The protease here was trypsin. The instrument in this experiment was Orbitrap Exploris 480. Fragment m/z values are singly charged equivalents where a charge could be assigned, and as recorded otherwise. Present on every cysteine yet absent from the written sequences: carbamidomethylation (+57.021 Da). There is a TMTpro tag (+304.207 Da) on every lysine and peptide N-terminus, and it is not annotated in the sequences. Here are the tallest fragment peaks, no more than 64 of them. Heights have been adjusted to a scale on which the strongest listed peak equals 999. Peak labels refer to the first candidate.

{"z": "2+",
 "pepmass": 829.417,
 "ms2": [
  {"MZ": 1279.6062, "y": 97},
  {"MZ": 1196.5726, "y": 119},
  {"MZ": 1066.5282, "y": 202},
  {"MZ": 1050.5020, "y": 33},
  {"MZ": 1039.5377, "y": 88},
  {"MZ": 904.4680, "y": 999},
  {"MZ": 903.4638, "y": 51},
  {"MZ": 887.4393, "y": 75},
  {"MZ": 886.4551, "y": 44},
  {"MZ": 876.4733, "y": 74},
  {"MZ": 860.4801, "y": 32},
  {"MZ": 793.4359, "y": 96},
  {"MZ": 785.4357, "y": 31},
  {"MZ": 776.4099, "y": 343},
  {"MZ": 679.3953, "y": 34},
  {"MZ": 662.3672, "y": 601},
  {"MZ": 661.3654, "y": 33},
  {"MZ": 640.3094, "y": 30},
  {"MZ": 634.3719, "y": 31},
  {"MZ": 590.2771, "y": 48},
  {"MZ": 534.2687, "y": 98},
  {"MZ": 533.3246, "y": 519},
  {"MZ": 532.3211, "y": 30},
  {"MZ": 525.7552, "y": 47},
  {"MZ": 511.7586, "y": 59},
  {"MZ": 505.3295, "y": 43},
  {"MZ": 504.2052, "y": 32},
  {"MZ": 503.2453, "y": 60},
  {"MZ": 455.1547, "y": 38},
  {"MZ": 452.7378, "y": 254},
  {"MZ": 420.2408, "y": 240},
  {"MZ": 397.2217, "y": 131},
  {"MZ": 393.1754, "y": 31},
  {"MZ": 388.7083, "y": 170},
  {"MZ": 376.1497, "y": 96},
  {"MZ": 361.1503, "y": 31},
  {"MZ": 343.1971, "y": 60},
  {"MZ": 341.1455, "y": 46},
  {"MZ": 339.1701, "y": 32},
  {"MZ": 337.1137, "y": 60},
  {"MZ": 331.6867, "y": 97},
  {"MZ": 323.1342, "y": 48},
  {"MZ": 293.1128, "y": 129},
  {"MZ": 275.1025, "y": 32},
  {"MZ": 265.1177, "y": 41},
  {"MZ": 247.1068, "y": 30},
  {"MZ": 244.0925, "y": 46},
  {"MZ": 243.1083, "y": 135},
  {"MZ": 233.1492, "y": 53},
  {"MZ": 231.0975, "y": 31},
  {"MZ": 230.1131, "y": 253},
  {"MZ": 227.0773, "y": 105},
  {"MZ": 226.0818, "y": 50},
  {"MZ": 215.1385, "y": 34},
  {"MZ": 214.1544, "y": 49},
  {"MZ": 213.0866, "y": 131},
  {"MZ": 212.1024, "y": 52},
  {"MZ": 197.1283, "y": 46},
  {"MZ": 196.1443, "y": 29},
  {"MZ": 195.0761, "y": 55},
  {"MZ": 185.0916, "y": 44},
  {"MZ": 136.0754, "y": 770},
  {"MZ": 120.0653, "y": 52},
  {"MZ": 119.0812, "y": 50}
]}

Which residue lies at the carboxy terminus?
T, that is, threonine.

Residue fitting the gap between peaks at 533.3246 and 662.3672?
Peak-to-peak difference 129.0426; matches glutamate (E), residue mass 129.0426.

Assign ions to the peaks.
y1 at 120.0653, y2 at 233.1492, b1 at 420.2408, b2 at 533.3246, b3 at 662.3672, b4 at 776.4099, b5 at 904.4680, b7 at 1196.5726, y2-H2O at 215.1385, y3-H2O at 343.1971, b5-H2O at 886.4551, b5-NH3 at 887.4393, b6-NH3 at 1050.5020, b8-H2O at 1279.6062, a2 at 505.3295, a3 at 634.3719, a5 at 876.4733, internal TQ-H2O at 212.1024, internal ET-H2O at 213.0866, internal EN-H2O at 226.0818, internal TQ at 230.1131, internal ET at 231.0975, internal NQ at 243.1083, internal EN at 244.0925, internal YE-CO at 265.1177, internal YE-H2O at 275.1025, internal YE at 293.1128, imm(Y) at 136.0754

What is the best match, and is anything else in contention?
DIENQYETQIT
Reliability: 99%
Alternatives: nothing close